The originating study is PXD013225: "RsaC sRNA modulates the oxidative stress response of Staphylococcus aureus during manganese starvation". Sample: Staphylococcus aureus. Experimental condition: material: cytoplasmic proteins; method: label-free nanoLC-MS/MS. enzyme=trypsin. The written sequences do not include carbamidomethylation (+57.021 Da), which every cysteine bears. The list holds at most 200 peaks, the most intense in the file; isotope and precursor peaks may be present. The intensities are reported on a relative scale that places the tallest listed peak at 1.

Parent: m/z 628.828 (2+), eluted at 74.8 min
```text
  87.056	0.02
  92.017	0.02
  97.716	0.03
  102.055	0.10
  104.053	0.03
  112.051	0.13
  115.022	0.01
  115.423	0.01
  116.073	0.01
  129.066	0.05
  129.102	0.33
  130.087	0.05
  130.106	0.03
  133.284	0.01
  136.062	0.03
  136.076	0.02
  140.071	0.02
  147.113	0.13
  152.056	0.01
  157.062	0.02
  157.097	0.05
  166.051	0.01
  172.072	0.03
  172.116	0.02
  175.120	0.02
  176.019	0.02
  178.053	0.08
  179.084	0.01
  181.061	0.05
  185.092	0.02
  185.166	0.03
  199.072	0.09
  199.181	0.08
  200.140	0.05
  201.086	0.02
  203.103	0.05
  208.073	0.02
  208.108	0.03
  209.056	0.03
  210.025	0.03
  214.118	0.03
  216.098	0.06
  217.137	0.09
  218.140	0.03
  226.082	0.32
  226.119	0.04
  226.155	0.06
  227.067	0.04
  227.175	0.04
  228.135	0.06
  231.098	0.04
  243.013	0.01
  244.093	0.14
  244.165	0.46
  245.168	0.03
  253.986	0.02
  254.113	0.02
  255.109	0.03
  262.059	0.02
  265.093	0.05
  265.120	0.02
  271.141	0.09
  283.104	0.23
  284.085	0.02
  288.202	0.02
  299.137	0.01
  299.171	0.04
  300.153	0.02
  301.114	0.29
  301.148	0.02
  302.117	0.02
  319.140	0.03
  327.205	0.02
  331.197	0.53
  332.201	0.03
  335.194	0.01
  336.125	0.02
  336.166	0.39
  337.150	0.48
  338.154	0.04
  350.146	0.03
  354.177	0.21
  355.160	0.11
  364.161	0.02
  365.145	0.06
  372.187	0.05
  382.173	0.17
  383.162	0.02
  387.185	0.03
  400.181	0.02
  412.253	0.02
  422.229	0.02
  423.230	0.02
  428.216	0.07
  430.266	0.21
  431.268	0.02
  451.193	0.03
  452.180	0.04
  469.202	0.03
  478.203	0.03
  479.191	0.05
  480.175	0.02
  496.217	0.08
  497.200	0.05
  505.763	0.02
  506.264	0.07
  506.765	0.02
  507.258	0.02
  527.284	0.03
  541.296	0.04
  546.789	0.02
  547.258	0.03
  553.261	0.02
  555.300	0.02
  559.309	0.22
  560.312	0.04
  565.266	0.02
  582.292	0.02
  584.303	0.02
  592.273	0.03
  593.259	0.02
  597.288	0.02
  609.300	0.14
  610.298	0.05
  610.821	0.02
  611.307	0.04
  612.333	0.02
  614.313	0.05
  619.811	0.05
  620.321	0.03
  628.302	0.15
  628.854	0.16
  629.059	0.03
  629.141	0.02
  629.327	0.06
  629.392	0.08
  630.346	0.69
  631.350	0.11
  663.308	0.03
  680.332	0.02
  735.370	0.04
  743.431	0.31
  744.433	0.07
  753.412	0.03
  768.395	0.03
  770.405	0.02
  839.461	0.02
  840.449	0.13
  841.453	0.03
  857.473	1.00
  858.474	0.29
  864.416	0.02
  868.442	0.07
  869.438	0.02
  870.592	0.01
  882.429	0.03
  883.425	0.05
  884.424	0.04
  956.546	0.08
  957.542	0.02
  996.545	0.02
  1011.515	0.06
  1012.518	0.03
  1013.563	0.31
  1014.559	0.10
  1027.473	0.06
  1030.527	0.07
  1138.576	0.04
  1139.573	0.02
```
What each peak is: 857.473 is y8 | 331.197 is y3 | 244.165 is y2 | 129.102 is y1-H2O | 226.082 is b2-H2O | 743.431 is y7 | 1013.563 is y10 | 301.114 is b3 | 858.474 is y8 M+1 | 283.104 is b3-H2O | 559.309 is y5 | 430.266 is y4 | 382.173 is b4-H2O | 244.093 is b2 | 609.300 is b6-H2O | 840.449 is y8-NH3 | 147.113 is y1 | 102.055 is a1 | 1014.559 is y10 M+1 | 271.141 is internal-NGV | 956.546 is y9 | 496.217 is b5-H2O | 744.433 is y7 M+1 | 428.216 is internal-NLAE | 228.135 is internal-NL | 226.155 is y2-H2O | 216.098 is a2 | 130.087 is y1-NH3 | 157.097 is internal-GV | 200.140 is internal-NL-CO | 372.187 is a4 | 497.200 is b5-NH3 | 610.298 is b6-H2O M+1 | 541.296 is y5-H2O | 560.312 is y5 M+1 | 299.171 is internal-NLA | 611.307 is b6-H2O M+2 | 227.067 is b2-NH3 | 245.168 is y2 M+1 | 387.185 is internal-AEVS | 620.321 is prec-NH3^2 | 332.201 is y3 M+1 | 214.118 is internal-VN | 841.453 is y8-NH3 M+1 | 172.072 is internal-NG | 130.106 is y1-H2O M+1 | 302.117 is b3 M+1 | 185.092 is internal-SP | 431.268 is y4 M+1 | 680.332 is b7-H2O | 400.181 is b4 | 87.056 is immonium N | 957.542 is y9 M+1 | 412.253 is y4-H2O | 839.461 is y8-H2O | 300.153 is internal-AEV | 996.545 is y10-NH3 | 327.205 is internal-VNL | 284.085 is b3-NH3 | 555.300 is y11-H2O^2 | 612.333 is y6-H2O | 201.086 is internal-AE
Assignment: ENGVNLAEVSPK - 0.99
Calculated mass: 1255.6408 Da
Matched intensity: 56%
Source protein: Dihydrolipoyllysine-residue succinyltransferase component of 2-oxoglutarate dehydrogenase complex (odhB, Q99U75)
Location: 138-149
Protein's organism: Staphylococcus aureus
Observed mass: 1255.641 Da